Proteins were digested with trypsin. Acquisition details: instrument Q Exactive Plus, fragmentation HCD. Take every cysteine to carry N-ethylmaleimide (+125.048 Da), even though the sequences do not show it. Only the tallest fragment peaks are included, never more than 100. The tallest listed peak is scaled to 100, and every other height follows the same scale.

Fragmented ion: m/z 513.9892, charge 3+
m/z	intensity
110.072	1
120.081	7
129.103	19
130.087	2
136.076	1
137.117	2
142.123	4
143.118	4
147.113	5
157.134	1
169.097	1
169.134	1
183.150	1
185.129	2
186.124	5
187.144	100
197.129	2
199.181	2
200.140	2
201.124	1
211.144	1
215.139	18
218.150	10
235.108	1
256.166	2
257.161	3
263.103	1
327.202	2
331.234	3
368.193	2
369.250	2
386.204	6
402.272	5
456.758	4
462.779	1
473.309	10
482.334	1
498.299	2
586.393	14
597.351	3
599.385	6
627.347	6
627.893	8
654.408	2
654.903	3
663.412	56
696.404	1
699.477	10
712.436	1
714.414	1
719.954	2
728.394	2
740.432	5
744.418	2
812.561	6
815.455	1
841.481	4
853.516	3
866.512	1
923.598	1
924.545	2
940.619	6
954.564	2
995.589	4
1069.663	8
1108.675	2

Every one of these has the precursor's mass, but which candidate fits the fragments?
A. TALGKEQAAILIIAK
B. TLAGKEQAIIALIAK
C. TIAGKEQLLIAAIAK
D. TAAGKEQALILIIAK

(C)
In terms of matched b and y ions, the counts are 10 for A, 13 for B, 18 for C and 4 for D.

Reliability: very high
Assignments:
* 187.144 = a(2)
* 663.412 = y(13)++
* 129.103 = y(1)-H2O
* 215.139 = b(2)
* 586.393 = y(6)
* 699.477 = y(7)
* 218.150 = y(2)
* 473.309 = y(5)
* 627.893 = y(12)++
* 1069.663 = y(10)
* 386.204 = int. KEQ
* 940.619 = y(9)
* 599.385 = y(11)++
* 812.561 = y(8)
* 186.124 = int. GK
* 147.113 = y(1)
* 402.272 = y(4)
* 841.481 = b(8)
* 331.234 = y(3)
* 257.161 = int. AGK
* 654.903 = y(13)-NH3++
* 654.408 = y(13)-H2O++
* 728.394 = b(7)
* 368.193 = int. KEQ-H2O
* 185.129 = int. IA
* 256.166 = int. IAA
* 369.250 = int. LIAA
* 130.087 = y(1)-NH3
* 200.140 = y(2)-H2O
* 719.954 = y(14)++
* 327.202 = int. AAIA
* 197.129 = b(2)-H2O
* 954.564 = b(9)
* 157.134 = int. IA-CO
* 923.598 = y(9)-NH3
* 201.124 = y(2)-NH3